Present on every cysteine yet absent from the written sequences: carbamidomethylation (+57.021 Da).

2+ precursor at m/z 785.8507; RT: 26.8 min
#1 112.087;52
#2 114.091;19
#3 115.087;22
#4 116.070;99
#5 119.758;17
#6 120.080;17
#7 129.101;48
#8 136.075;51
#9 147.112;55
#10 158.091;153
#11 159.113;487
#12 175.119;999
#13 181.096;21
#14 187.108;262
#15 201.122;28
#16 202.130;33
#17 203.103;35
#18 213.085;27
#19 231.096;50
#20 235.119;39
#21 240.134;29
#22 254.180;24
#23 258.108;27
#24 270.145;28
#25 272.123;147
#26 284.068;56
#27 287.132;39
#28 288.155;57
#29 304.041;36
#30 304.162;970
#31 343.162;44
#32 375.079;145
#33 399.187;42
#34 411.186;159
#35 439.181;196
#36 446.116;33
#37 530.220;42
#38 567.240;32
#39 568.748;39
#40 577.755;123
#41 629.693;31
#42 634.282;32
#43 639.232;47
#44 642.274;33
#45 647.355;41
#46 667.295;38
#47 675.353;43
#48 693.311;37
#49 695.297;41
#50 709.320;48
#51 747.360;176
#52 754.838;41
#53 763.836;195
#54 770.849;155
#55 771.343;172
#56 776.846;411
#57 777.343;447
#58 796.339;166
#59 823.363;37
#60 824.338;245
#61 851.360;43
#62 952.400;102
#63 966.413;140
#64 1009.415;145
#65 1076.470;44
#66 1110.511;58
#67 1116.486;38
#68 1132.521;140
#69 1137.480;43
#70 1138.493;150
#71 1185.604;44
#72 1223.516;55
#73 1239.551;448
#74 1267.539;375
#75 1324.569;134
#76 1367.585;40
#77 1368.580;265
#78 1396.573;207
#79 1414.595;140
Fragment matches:
y1 +R 175.12
y2 +E 304.16
y5 +SNE 634.28
y6 +L 747.36
y10 1132.52
y11²⁺ +E(na) 642.27
b2 +SV 187.11
b3 +T 288.16
b4 +E(na) 439.18
b5 +Q 567.24
b7 +GA 695.30
b8 +E 824.34
b11 +LSN 1138.49
b12 +E 1267.54
b13 +E 1396.57
y1-NH3 158.09
y2-NH3 287.13
y4-NH3 530.22
y12-NH3 1367.59
b3-H2O 270.15
a2 159.11
a4 411.19
a8 796.34
a12 1239.55
a13 1368.58
p-H2O²⁺ 776.85
p-NH3²⁺ 777.34
int(VT) 201.12
int(GAE) 258.11
imm. R-NH3 112.09
First choice: SVTEQGAELSNEER plus a sodium ion in place of a proton (+21.982 Da), site not determined
Estimated confidence: 90%
Also possible: none
Source protein: 14-3-3 protein zeta/delta (YWHAZ, P63104); Neutral mass: 1569.687 Da

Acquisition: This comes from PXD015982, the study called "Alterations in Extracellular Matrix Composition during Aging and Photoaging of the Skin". The sample is from Homo sapiens. The sample: material: skin, forearm (sun-exposed); extract: cellular fraction (NaCl/CHAPS). Proteolytic enzyme: trypsin. Acquisition was done on LTQ Orbitrap Velos.